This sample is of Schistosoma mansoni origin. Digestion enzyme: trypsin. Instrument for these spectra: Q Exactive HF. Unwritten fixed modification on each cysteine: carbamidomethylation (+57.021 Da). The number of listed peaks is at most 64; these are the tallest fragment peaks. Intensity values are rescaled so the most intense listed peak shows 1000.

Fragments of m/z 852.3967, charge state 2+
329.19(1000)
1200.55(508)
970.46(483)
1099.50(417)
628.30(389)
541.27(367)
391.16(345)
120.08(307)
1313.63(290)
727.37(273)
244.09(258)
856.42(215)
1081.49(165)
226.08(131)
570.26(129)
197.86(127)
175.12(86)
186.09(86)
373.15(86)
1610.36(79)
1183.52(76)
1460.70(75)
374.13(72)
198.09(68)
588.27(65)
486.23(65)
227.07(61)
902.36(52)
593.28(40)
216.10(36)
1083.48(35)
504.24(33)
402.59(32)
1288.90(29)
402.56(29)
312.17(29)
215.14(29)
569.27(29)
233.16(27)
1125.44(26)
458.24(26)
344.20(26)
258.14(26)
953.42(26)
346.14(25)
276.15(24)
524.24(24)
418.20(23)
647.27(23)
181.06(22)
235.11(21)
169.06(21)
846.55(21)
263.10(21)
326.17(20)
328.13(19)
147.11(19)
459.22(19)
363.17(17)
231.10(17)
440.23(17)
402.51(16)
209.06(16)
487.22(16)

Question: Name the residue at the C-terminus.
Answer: R, that is, arginine.

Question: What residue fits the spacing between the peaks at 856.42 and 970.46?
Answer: The spacing comes out at 114.04. That corresponds to asparagine (N), residue mass 114.04.

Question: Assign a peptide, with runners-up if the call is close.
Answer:
1. QDFLTENEVSPDGPR - very high, 99%

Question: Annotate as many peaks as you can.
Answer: 329.19 -> y3 | 1200.55 -> y11 | 970.46 -> y9 | 1099.50 -> y10 | 628.30 -> y6 | 541.27 -> y5 | 391.16 -> b3 | 120.08 -> imm. F | 1313.63 -> y12 | 727.37 -> y7 | 244.09 -> b2 | 856.42 -> y8 | 1081.49 -> y10-18 | 226.08 -> b2-18 | 175.12 -> y1 | 373.15 -> b3-18 | 1183.52 -> y11-17 | 1460.70 -> y13 | 374.13 -> b3-17 | 588.27 -> b5-17 | 486.23 -> b4-18 | 227.07 -> b2-17 | 216.10 -> a2 | 504.24 -> b4 | 312.17 -> y3-17 | 215.14 -> LT internal | 524.24 -> y5-17 | 235.11 -> DF-28 internal | 263.10 -> DF internal | 363.17 -> a3 | 231.10 -> TE internal | 487.22 -> b4-17

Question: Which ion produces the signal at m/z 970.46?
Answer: Ion: y9. m/z: 970.46. Corresponds to the last 9 residues (NEVSPDGPR), charge 1+.